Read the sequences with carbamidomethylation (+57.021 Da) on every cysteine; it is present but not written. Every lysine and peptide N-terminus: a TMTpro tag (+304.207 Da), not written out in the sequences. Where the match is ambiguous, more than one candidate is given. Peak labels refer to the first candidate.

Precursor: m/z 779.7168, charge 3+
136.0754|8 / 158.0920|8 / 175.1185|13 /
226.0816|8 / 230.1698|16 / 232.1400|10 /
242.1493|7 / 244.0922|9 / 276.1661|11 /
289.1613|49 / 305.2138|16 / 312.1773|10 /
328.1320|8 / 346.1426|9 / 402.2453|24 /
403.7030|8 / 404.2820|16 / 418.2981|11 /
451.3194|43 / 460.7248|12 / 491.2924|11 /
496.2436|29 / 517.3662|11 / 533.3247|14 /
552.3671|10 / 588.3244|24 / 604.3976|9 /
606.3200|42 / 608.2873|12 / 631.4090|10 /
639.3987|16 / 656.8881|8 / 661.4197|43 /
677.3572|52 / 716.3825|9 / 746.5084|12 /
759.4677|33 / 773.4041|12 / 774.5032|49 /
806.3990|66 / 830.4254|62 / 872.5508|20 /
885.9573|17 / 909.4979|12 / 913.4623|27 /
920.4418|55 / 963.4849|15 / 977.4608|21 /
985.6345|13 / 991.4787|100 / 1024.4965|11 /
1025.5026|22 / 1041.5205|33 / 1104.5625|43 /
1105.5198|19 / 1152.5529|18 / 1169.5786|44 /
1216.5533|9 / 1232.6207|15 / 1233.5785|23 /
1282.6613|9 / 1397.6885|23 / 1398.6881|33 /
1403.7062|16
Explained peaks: 175.1185 is y1+ +R, 232.1400 is y2+ +G, 289.1613 is y3+ +G, 402.2453 is y4+ +L, 588.3244 is y5+ +W, 716.3825 is y6+ +Q, 773.4041 is y7+ +G, 830.4254 is y8+ +G, 977.4608 is y9+ +M[Oxidation], 1105.5198 is y10+ +Q, 1233.5785 is y11+ +Q, 491.2924 is b1+ +W, 606.3200 is b2+ +D, 677.3572 is b3+ +A, 806.3990 is b4+ +E, 920.4418 is b5+ +N, 991.4787 is b6+ +A, 1104.5625 is b7+ +I, 1232.6207 is b8+ +Q, 158.0920 is y1-NH3+, 913.4623 is y9-CH4SO+, 1041.5205 is y10-CH4SO+, 1169.5786 is y11-CH4SO+, 1216.5533 is y11-NH3+, 1282.6613 is y12-CH4SO+, 963.4849 is a6+, 226.0816 is internal EN-H2O, 242.1493 is internal IQ, 244.0922 is internal EN, 305.2138 is tag ion
Sequence: WDAENAIQQM[Oxidation]GGQWLGGR
Confidence: 99%
Formula: C95[13C]7H154N28[15N]2O31S | Calculated monoisotopic mass: 2336.1293 Da | Explained intensity: 59% | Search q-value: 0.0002 | From protein: Cytotoxic granule associated RNA binding protein TIA1 (TIA1, P31483) | Position in protein: 158-175 | Organism: Homo sapiens | Precursor neutral mass: 2336.129 Da | Order not shown by the fragments: none

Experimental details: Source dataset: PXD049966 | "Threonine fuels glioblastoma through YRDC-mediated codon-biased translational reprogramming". The sample is from Homo sapiens. Conditions of this sample: strain: GSC456; material: glioblastoma stem cells; health: glioblastoma; fraction: 04. enzyme=trypsin. Measured on Orbitrap Fusion Lumos (HCD).